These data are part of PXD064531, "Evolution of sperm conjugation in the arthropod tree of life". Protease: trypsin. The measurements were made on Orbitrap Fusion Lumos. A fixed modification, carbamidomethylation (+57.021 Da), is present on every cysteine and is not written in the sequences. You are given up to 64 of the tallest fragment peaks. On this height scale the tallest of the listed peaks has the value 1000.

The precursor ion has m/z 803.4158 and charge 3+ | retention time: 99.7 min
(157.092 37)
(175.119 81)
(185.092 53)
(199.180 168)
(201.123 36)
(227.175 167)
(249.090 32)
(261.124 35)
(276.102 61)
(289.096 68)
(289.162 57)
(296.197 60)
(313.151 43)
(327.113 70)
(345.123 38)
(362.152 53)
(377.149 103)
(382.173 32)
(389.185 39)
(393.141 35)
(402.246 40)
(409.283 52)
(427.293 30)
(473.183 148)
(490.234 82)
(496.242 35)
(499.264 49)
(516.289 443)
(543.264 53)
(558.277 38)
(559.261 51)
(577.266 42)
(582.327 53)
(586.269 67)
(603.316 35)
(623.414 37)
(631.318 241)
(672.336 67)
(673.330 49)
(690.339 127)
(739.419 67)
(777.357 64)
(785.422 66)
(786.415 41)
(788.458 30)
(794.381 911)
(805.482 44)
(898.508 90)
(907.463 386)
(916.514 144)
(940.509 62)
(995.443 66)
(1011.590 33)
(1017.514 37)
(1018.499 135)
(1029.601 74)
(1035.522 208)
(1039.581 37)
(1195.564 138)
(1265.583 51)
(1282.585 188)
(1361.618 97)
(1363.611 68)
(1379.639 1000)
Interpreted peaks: y1 at 175.119 | y2 at 289.162 | y3 at 402.246 | y4 at 516.289 | y5 at 631.318 | y6 at 794.381 | y7 at 907.463 | y8 at 1035.522 | y9 at 1195.564 | y10 at 1282.585 | y11 at 1379.639 | b2 at 227.175 | b4 at 427.293 | b7 at 788.458 | b8 at 916.514 | b9 at 1029.601 | y4-NH3 at 499.264 | y6-NH3 at 777.357 | y8-H2O at 1017.514 | y8-NH3 at 1018.499 | y11-H2O at 1361.618 | b4-H2O at 409.283 | b6-H2O at 623.414 | b8-H2O at 898.508 | b9-H2O at 1011.590 | a2 at 199.180 | PS internal at 185.092 | LS internal at 201.123 | TM(ox) internal at 249.090 | M(ox)Q internal at 276.102 | CQ internal at 289.096 | PSC-H2O internal at 327.113 | PSC internal at 345.123 | TM(ox)Q internal at 377.149 | M(ox)QI internal at 389.185 | YDN internal at 393.141 | PSCQ internal at 473.183 | LTM(ox)Q internal at 490.234 | PSCQI internal at 586.269
Sequence: LLLSLTM(ox)QIPSCQIYDNINR [high, 99%]
Theoretical neutral mass: 2407.2240 Da
Explained intensity: 81%
Neutral mass: 2407.226 Da